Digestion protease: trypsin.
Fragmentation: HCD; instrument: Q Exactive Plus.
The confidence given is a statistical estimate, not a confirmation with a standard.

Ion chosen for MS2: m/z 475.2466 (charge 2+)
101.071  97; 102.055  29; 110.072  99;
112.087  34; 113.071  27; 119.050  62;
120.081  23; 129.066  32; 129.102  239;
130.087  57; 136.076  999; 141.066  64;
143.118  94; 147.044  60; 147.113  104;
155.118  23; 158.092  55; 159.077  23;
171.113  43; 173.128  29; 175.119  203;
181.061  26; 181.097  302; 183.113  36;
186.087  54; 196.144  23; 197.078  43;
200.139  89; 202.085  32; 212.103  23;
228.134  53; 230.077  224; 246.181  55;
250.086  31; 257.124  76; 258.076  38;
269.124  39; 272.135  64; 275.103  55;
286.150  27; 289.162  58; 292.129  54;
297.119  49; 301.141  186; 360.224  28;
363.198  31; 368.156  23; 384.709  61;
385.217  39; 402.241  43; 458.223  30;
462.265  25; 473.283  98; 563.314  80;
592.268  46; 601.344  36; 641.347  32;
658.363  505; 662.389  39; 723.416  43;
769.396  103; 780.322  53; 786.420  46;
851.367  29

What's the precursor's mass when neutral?
948.479 Da, which is the difference m/z − 1.00728 multiplied by 2.

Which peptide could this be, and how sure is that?
YQGQALNR (0.99)

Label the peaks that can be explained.
175.12 (y1) | 289.16 (y2) | 402.24 (y3) | 473.28 (y4) | 601.34 (y5) | 658.36 (y6) | 786.42 (y7) | 292.13 (b2) | 158.09 (y1-NH3) | 272.14 (y2-NH3) | 385.22 (y3-NH3) | 769.40 (y7-NH3) | 275.10 (b2-NH3) | 186.09 (int QG) | 200.14 (int LN-CO) | 228.13 (int LN) | 257.12 (int GQA) | 101.07 (imm(Q)) | 112.09 (imm(R-NH3)) | 136.08 (imm(Y))

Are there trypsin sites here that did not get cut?
Missed sites: 0.